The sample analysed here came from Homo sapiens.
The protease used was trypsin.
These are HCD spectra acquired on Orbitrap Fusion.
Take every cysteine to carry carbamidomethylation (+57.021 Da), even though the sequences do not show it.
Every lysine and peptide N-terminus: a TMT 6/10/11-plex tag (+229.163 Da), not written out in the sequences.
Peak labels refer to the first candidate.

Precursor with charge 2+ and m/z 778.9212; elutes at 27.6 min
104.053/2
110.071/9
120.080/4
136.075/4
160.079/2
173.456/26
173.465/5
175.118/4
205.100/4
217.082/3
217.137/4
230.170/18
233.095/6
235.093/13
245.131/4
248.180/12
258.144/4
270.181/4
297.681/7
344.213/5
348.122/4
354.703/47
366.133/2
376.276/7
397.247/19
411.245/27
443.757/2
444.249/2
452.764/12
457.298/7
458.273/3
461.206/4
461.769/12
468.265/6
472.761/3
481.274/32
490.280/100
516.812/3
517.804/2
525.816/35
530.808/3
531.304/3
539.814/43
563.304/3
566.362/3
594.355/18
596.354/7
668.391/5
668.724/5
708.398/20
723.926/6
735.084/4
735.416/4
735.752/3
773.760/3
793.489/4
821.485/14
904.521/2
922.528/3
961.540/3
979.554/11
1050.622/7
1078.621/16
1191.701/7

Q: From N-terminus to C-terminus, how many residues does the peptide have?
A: Residue count: 12.

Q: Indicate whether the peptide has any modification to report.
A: No, none to report.

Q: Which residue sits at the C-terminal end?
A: Aspartate, i.e. D.

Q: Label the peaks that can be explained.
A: y2 +TD (235.09); y3 +M (366.13); b1 +N (344.21); b2 +L (457.30); b3 +H (594.36); b4 +N (708.40); b5 +I (821.49); b6 +T (922.53); b6++ (461.77); b7 +G (979.55); b7++ (490.28); b8 +V (1078.62); b8++ (539.81); b9 +L (1191.70); b9++ (596.35); y2-H2O (217.08); y3-H2O (348.12); y4-H2O (461.21); b6-H2O (904.52); b6-H2O++ (452.76); b7-H2O (961.54); b7-H2O++ (481.27); b8-H2O++ (530.81); b8-NH3++ (531.30); a3 (566.36); a5 (793.49); a8 (1050.62); internal-MT-CO (205.10); internal-LM-CO (217.14); internal-MT (233.10); internal-LM (245.13); internal-TGV (258.14); internal-GVL (270.18); immonium M (104.05); immonium H (110.07); intact tag (230.17)

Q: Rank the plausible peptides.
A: {"NLHNITGVLMTD": "almost certain, 99%"}